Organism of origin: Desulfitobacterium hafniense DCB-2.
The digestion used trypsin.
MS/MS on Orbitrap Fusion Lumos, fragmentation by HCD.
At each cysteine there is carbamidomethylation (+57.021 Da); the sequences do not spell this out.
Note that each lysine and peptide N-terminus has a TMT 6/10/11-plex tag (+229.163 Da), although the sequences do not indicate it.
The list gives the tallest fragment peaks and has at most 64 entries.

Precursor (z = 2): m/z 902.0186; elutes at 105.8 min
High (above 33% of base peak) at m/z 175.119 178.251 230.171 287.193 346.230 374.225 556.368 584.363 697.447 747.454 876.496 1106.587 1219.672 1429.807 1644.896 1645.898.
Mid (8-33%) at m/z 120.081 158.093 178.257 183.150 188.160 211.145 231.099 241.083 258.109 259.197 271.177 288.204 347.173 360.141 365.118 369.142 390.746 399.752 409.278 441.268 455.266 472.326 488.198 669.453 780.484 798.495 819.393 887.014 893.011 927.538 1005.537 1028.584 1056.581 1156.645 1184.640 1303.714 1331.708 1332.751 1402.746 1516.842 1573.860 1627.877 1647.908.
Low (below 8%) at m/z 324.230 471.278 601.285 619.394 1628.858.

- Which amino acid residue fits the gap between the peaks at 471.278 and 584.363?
  Observed 113.085, residue mass 113.084, matched to leucine or isoleucine (L/I).

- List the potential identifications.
  GSPILTEEQFALLR
Chance of being right: 99%
Alternatives: none

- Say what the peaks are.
  120.081 is imm. F | 158.093 is y1-NH3 | 175.119 is y1 | 183.150 is PI-CO internal | 211.145 is PI internal | 230.171 is tag ion | 231.099 is TE internal | 258.109 is EQ internal | 259.197 is a1 | 271.177 is y2-NH3 | 287.193 is b1 | 288.204 is y2 | 324.230 is PIL internal | 346.230 is a2 | 347.173 is QFA internal | 360.141 is TEE internal | 374.225 is b2 | 471.278 is b3 | 472.326 is y4 | 488.198 is TEEQ internal | 556.368 is a4 | 584.363 is b4 | 619.394 is y5 | 669.453 is a5 | 697.447 is b5 | 747.454 is y6 | 780.484 is b6-H2O | 798.495 is b6 | 876.496 is y7 | 893.011 is precursor-H2O 2+ | 927.538 is b7 | 1005.537 is y8 | 1028.584 is a8 | 1056.581 is b8 | 1106.587 is y9 | 1156.645 is a9 | 1184.640 is b9 | 1219.672 is y10 | 1303.714 is a10 | 1331.708 is b10 | 1332.751 is y11 | 1402.746 is b11 | 1429.807 is y12 | 1516.842 is y13

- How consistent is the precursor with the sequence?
  Compared with the calculated m/z (902.0143), the error amounts to +4.7 ppm.